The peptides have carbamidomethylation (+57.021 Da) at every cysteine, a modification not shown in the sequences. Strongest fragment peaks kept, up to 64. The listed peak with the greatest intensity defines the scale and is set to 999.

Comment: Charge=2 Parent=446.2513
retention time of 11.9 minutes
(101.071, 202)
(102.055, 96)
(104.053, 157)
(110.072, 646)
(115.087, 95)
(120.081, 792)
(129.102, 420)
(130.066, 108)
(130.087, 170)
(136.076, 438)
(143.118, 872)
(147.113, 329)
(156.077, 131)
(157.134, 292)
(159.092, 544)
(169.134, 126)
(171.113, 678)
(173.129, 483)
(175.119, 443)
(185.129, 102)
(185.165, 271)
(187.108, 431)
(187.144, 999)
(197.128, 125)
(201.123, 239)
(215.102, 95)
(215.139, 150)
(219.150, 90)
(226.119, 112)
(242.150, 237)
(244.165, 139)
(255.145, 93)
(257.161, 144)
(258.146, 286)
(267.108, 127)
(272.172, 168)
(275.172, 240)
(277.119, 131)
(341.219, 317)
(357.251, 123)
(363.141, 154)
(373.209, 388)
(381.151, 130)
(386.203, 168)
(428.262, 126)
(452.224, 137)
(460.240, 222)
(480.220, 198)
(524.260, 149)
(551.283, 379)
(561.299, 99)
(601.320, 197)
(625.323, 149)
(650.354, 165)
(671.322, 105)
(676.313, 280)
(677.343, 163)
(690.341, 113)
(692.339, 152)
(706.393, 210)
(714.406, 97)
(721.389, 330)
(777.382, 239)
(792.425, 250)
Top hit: VAAVFEQK (prob. 99%)
Elemental formula: C41H66N10O12; Precursor error: +2.1 ppm; Cleavages seen: 6 of 7; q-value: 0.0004; Protein match: Pyruvate kinase 1 (CDC19, P00549); Location: 387-394; Species: Saccharomyces cerevisiae; Peptide ends: one end was not made by the enzyme; Order taken from the database: F5-E6
Labelled peaks: {"Imm-Q": 101.071, "Imm-E": 102.055, "Imm-F": 120.081, "y1-H2O": 129.102, "y1-NH3": 130.087, "a2": 143.118, "y1": 147.113, "b2": 171.113, "b3": 242.150, "y2-H2O": 257.161, "y2-NH3": 258.146, "y2": 275.172, "b4": 341.219, "y3-H2O": 386.203, "y4": 551.283, "y5": 650.354, "y6": 721.389, "y7": 792.425}

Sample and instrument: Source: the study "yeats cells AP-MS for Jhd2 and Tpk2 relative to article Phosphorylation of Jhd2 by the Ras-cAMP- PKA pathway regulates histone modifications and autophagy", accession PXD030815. The sample under study is from Saccharomyces cerevisiae. Sample details: material: affinity-purified protein complexes from cell lysate; medium: YPD rich medium; time: grown to OD600 1.0; extract: anti-FLAG or IgG bead affinity purification, on-bead trypsin digest. Enzyme: trypsin. The measurements used Q Exactive HF as the mass spectrometer and HCD for fragmentation.